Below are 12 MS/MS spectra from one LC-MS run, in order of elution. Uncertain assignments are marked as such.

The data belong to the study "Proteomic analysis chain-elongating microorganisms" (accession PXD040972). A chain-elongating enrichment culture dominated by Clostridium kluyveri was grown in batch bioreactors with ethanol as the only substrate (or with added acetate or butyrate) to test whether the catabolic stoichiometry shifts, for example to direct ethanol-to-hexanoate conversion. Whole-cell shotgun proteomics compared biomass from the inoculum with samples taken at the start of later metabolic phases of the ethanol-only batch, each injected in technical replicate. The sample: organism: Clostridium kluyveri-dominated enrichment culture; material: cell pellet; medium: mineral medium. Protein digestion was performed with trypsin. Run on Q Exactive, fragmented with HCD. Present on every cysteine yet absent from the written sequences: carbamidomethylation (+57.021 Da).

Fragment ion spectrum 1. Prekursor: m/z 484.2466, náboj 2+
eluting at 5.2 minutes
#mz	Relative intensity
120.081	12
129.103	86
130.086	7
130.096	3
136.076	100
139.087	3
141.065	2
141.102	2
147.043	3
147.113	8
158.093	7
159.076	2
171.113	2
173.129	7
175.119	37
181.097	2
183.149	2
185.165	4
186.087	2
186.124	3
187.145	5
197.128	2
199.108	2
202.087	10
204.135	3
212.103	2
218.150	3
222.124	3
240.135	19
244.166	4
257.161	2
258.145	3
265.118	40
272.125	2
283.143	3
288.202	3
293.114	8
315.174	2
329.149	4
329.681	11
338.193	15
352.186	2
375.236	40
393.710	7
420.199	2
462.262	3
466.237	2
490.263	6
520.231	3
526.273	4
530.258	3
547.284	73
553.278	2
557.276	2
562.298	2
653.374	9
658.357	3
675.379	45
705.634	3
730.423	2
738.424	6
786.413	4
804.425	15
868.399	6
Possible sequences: {"YEKGDSIR": "almost certain, 99%"}
Calculated mass: 966.4771 Da; Share of listed intensity explained: 64%; Bonds covered: 7 of 7
Labelled peaks: imm(Y) (136.076) | y1-NH3 (158.093) | y1 (175.119) | internal-KG (186.124) | internal-EK-H2O (240.135) | internal-EK (258.145) | a2 (265.118) | y2 (288.202) | b2 (293.114) | y6-NH3 2+ (329.681) | y6 2+ (338.193) | y3 (375.236) | y7-H2O 2+ (393.710) | y4 (490.263) | y5-NH3 (530.258) | y5 (547.284) | y6-NH3 (658.357) | y6 (675.379) | y7-H2O (786.413) | y7 (804.425)

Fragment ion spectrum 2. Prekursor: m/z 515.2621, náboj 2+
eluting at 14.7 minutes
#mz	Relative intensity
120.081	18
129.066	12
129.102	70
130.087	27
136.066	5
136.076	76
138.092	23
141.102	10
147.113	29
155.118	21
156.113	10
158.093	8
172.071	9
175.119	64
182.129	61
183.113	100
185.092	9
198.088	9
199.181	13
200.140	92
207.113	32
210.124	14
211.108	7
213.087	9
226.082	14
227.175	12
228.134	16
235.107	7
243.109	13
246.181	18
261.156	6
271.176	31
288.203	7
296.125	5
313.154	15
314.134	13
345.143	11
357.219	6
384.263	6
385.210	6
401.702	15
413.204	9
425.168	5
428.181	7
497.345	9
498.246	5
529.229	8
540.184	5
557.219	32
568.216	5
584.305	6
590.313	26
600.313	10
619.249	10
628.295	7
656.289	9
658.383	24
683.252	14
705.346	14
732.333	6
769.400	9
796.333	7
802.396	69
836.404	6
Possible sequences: {"NIPDTDNIK": "more likely than not, 80%"}
Labelled peaks: y1-H2O (129.102) | y1-NH3 (130.087) | y1 (147.113) | a2 (200.140) | b2-H2O (210.124) | b2-NH3 (211.108) | b2 (228.134) | internal-PDT-H2O (296.125) | internal-PDT (314.134) | y7 2+ (401.702) | y5 (590.313) | a6 (628.295) | b6 (656.289) | y6 (705.346) | y7 (802.396)

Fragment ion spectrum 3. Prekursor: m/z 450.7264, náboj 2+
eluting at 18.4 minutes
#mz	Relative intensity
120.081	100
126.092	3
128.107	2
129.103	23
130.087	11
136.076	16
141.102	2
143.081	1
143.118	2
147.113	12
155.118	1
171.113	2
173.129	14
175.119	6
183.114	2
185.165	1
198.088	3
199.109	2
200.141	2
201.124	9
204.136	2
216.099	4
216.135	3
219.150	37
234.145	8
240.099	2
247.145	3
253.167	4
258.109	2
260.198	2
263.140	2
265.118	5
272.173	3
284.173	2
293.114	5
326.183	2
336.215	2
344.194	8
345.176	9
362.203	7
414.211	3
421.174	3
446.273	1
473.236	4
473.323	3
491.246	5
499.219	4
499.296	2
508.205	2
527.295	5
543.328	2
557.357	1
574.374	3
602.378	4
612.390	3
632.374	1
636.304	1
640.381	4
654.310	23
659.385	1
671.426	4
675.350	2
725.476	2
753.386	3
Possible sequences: {"FVYEQSK": "almost certain, 98%"}
Calculated mass: 899.4389 Da; Share of listed intensity explained: 72%; Bonds covered: 5 of 6
Labelled peaks: imm(F) (120.081) | y1-H2O (129.103) | y1-NH3 (130.087) | imm(Y) (136.076) | y1 (147.113) | internal-QS-H2O (198.088) | internal-QS (216.099) | y2-H2O (216.135) | a2 (219.150) | y2 (234.145) | internal-EQ-H2O (240.099) | b2 (247.145) | internal-EQ (258.109) | internal-VY (263.140) | internal-YE-CO (265.118) | internal-YE (293.114) | y3-H2O (344.194) | y3-NH3 (345.176) | y3 (362.203) | internal-YEQ (421.174) | y4-H2O (473.236) | y4 (491.246) | internal-YEQS (508.205) | y5-H2O (636.304) | y5 (654.310)

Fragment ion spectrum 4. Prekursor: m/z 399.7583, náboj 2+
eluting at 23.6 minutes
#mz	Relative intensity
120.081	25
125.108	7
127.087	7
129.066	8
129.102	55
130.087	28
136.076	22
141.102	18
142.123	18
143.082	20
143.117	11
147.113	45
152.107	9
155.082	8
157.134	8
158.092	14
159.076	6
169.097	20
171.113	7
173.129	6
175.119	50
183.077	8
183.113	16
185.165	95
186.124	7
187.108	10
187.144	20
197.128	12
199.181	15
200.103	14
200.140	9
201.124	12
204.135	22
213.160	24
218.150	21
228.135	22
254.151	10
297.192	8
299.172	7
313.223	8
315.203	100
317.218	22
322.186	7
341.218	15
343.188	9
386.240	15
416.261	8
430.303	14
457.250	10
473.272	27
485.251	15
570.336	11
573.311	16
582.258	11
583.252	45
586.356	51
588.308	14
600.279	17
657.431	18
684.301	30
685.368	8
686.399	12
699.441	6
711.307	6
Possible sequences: {"VIISAPAK": "almost certain, 99%"}
Calculated mass: 797.5011 Da; Share of listed intensity explained: 44%; Bonds covered: 7 of 7
Labelled peaks: y1-H2O (129.102) | y1-NH3 (130.087) | y1 (147.113) | a2 (185.165) | y2-H2O (200.140) | y2-NH3 (201.124) | b2 (213.160) | y2 (218.150) | y5-H2O 2+ (228.135) | y3-H2O (297.192) | y3 (315.203) | y7-H2O 2+ (341.218) | y4 (386.240) | y5 (473.272) | y6 (586.356) | y7 (699.441)

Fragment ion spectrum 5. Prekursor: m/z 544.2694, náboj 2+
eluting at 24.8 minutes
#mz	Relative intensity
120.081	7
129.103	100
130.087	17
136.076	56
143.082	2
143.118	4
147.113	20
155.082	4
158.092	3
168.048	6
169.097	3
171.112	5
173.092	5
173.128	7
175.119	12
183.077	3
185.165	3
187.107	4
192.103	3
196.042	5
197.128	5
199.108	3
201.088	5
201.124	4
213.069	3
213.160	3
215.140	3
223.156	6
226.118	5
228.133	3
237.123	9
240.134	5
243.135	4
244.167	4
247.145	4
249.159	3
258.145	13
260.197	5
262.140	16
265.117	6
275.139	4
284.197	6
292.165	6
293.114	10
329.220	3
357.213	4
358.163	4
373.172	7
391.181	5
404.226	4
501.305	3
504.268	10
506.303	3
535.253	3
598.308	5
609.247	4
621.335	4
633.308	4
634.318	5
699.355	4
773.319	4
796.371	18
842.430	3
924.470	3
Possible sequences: {"YKYELEDK": "almost certain, 99%"}
Calculated mass: 1086.5233 Da; Share of listed intensity explained: 54%; Bonds covered: 7 of 7
Labelled peaks: y1-H2O (129.103) | y1-NH3 (130.087) | imm(Y) (136.076) | y1 (147.113) | y2 (262.140) | b2-NH3 (275.139) | b2 (292.165) | internal-LED (358.163) | y3-H2O (373.172) | y3 (391.181) | y4 (504.268) | y5 (633.308) | y6 (796.371) | y7 (924.470)

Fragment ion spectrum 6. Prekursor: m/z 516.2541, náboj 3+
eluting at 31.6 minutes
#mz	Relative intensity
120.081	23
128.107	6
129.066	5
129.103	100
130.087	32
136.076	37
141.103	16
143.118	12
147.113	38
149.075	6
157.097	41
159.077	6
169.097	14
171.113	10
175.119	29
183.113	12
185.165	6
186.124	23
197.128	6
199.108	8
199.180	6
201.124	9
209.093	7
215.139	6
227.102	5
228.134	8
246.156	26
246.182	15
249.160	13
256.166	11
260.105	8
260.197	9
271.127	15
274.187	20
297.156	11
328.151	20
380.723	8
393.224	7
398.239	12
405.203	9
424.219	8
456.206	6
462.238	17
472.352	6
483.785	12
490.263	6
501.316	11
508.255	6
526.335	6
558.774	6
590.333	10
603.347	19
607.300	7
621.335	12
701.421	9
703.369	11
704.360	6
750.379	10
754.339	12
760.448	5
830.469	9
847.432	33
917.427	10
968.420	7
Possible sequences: no reliable match

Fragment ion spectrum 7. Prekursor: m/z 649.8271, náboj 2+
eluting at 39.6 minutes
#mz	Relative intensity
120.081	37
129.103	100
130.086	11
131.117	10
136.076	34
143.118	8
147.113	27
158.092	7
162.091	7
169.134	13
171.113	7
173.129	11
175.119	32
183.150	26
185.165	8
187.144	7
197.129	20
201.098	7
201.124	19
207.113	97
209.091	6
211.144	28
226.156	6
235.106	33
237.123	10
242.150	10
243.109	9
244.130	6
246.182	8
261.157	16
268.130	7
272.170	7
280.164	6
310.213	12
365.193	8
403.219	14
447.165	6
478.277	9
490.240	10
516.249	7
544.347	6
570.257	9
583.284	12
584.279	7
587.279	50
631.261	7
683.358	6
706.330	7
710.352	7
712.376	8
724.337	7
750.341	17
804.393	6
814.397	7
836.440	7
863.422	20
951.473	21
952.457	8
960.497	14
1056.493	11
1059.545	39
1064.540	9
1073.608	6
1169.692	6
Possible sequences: {"SFLGGIHPNDNK": "highly likely, 85%"}
Calculated mass: 1297.6415 Da; Share of listed intensity explained: 44%; Bonds covered: 6 of 11
Labelled peaks: imm(F) (120.081) | y1-H2O (129.103) | y1-NH3 (130.086) | y1 (147.113) | a2 (207.113) | b2 (235.106) | y2-NH3 (244.130) | y2 (261.157) | internal-GGIH (365.193) | y5-NH3 (570.257) | y5 (587.279) | y6-H2O (706.330) | b7 (712.376) | y6 (724.337) | y9 (951.473) | y10 (1064.540)

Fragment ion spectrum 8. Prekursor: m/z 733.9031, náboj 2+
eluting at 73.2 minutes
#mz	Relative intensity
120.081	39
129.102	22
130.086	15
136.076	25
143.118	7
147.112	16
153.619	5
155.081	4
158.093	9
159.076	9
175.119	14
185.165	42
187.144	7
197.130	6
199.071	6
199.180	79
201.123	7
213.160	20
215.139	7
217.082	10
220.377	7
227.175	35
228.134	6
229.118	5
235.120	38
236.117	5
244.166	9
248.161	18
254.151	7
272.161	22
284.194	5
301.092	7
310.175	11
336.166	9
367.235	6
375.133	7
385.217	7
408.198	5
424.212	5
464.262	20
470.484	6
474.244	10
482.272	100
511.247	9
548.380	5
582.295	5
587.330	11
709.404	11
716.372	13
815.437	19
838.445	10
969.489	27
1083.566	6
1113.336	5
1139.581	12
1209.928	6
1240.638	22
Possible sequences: {"LITGLMENIPHTK": "almost certain, 99%"}
Calculated mass: 1465.7963 Da; Share of listed intensity explained: 60%; Bonds covered: 9 of 12
Labelled peaks: y1-H2O (129.102) | y1-NH3 (130.086) | y1 (147.112) | internal-TG (159.076) | internal-IT-CO (187.144) | internal-IT-H2O (197.130) | a2 (199.180) | internal-IT (215.139) | b2 (227.175) | internal-NI (228.134) | internal-PH (235.120) | y2 (248.161) | internal-ITG-H2O (254.151) | internal-ITG (272.161) | internal-PHT (336.166) | b4-H2O (367.235) | internal-MEN (375.133) | y3 (385.217) | y4-H2O (464.262) | y4 (482.272) | y6 (709.404) | y7 (838.445) | y8 (969.489) | y10 (1139.581) | y11 (1240.638)

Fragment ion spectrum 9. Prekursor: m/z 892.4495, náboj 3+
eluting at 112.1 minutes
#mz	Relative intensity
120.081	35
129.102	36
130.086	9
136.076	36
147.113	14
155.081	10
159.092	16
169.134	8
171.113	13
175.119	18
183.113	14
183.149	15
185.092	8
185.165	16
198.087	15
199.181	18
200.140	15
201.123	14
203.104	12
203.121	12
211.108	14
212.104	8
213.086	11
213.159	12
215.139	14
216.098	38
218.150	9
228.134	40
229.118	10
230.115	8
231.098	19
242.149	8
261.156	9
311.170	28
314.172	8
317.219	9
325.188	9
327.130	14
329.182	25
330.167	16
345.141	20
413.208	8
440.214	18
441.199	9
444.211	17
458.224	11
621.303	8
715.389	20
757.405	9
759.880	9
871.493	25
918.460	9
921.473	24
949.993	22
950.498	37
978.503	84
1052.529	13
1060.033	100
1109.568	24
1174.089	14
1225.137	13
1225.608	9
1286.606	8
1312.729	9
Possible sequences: {"INTEVYGGPILNTWMDRPLAMAGR": "highly likely, 90%"}
Calculated mass: 2674.3360 Da; Share of listed intensity explained: 69%; Bonds covered: 10 of 23
Labelled peaks: imm(Y) (136.076) | internal-GP (155.081) | imm(W) (159.092) | y1 (175.119) | internal-NT-H2O (198.087) | a2 (200.140) | internal-EV-CO (201.123) | internal-TE-CO (203.104) | b2-NH3 (211.108) | internal-GGP (212.104) | internal-TE-H2O (213.086) | internal-NT (216.098) | b2 (228.134) | internal-EV (229.118) | internal-TE (231.098) | b3-H2O (311.170) | internal-GGPI (325.188) | internal-NTE-H2O (327.130) | b3 (329.182) | internal-TEV (330.167) | internal-NTE (345.141) | b4-H2O (440.214) | b4-NH3 (441.199) | internal-NTEV (444.211) | b4 (458.224) | y7 (715.389) | y8 (871.493) | y16 2+ (921.473) | y17 2+ (949.993) | y17 2+ M+1 (950.498) | y18 2+ (978.503) | y19 2+ (1060.033) | y20 2+ (1109.568) | y21 2+ (1174.089) | y11-NH3 (1286.606)

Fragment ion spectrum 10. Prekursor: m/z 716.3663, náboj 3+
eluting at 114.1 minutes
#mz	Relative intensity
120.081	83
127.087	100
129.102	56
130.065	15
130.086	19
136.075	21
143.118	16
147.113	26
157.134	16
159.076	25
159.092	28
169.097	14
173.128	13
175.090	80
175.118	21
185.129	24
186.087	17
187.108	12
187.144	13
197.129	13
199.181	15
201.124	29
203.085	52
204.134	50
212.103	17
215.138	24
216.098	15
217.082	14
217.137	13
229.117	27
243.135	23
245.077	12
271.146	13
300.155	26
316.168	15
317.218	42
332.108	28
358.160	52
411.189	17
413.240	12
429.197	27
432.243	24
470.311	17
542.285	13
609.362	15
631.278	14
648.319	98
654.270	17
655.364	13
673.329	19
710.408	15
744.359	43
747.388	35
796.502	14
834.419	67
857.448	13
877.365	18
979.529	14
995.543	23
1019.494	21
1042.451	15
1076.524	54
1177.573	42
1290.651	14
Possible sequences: no confident match

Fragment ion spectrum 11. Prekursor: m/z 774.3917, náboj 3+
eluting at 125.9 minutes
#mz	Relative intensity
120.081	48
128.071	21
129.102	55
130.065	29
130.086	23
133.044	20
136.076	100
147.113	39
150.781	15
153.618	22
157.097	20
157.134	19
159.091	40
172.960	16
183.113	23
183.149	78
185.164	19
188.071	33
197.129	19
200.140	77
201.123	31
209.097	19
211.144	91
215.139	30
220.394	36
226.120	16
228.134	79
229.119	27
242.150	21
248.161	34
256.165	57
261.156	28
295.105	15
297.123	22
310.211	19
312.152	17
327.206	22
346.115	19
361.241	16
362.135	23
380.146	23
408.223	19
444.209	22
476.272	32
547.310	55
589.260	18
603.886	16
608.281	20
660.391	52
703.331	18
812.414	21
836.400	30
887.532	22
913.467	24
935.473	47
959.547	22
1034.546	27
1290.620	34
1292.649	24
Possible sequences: unknown

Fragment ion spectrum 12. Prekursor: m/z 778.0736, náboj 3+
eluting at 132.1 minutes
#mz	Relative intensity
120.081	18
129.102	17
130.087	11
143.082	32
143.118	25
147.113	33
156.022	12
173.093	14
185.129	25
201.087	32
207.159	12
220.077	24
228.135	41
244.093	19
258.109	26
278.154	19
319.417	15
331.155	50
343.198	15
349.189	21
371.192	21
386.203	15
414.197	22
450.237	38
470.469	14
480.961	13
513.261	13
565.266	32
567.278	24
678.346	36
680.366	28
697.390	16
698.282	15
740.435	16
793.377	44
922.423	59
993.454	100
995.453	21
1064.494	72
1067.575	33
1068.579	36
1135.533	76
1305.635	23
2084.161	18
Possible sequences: unassigned